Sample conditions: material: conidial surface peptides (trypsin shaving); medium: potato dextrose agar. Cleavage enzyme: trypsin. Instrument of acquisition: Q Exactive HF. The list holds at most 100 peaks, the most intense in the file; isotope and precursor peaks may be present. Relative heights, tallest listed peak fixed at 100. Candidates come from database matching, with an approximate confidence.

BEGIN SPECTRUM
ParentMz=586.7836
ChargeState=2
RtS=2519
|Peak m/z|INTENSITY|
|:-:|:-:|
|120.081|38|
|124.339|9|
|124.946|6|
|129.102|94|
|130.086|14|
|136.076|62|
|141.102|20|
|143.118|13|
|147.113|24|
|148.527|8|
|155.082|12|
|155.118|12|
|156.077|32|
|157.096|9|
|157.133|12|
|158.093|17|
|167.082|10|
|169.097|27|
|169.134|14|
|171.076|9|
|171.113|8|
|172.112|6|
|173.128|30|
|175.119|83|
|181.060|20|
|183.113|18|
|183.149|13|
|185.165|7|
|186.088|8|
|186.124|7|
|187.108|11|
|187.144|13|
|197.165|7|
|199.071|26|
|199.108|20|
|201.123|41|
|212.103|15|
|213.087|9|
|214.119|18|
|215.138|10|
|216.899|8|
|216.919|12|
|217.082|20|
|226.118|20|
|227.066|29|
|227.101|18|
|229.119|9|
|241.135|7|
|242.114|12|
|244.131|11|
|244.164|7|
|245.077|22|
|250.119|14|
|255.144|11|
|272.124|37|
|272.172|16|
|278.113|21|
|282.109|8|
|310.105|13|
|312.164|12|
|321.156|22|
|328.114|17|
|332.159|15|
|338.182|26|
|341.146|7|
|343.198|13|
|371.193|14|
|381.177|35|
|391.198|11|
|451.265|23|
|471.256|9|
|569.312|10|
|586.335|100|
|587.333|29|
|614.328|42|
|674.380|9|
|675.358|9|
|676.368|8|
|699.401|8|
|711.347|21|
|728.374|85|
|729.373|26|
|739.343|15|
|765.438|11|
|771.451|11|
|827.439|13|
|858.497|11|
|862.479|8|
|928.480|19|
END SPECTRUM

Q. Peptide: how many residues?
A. 9 residues in total.

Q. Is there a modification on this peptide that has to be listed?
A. The answer is no.

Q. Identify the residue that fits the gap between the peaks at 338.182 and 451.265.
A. Gap of 113.083 observed, consistent with residue mass 113.084 for leucine or isoleucine (L/I).

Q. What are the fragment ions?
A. 175.119 (y1 +R); 338.182 (y2 +Y); 451.265 (y3 +L); 614.328 (y4 +Y); 728.374 (y5 +N); 827.439 (y6 +V); 928.480 (y7 +T); 245.077 (b2 +ED); 158.093 (y1-NH3); 321.156 (y2-NH3); 711.347 (y5-NH3); 227.066 (b2-H2O); 328.114 (b3-H2O); 217.082 (a2); 391.198 (int(NYL)); 136.076 (Y immonium); 729.373 (y5+i)

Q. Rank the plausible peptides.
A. EDTVNYLYR
Estimated probability: 99%

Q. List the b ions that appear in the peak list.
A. b2.

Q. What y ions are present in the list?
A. y1, y2, y3, y4, y5, y6 and y7.

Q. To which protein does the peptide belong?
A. Probable leucine aminopeptidase 2 (lap2, Q4WFX9, Aspergillus fumigatus), residues 70 to 78; the same sequence is also encoded elsewhere (other genes: 3).